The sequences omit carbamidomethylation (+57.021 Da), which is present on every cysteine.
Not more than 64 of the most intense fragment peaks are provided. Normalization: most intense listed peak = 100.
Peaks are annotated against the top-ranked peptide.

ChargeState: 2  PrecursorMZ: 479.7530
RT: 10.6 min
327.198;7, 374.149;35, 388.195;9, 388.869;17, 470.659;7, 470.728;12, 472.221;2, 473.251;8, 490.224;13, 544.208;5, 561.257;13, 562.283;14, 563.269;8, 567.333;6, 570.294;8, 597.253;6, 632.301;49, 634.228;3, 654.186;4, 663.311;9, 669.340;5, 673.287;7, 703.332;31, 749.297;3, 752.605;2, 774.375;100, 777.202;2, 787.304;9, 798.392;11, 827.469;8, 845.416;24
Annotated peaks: [(490.22, "y4"), (561.26, "y5"), (632.30, "y6"), (703.33, "y7"), (774.38, "y8"), (845.42, "y9"), (327.20, "b4"), (472.22, "y4-H2O")]
Peptide candidates:
* LAAAAAEGER (99%)
Mods: none; Formula: C39H67N13O15; Calculated monoisotopic mass: 957.4880 Da; Backbone bonds with an ion: 6 of 9; Protein: Uncharacterized protein (CHLRE_18g749797v5, A0A2K3CNK3); Location: 812-821; Observed mass: 957.491 Da; Residues whose order the peaks leave open: E7-R10

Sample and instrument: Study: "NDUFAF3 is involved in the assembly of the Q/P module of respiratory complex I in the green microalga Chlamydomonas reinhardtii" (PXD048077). Sample source (organism): Chlamydomonas reinhardtii. The sample: material: purified mitochondria; extract: immunoprecipitation eluate. Enzyme used for proteolysis: trypsin. The mass spectrometer used for acquisition was Q Exactive.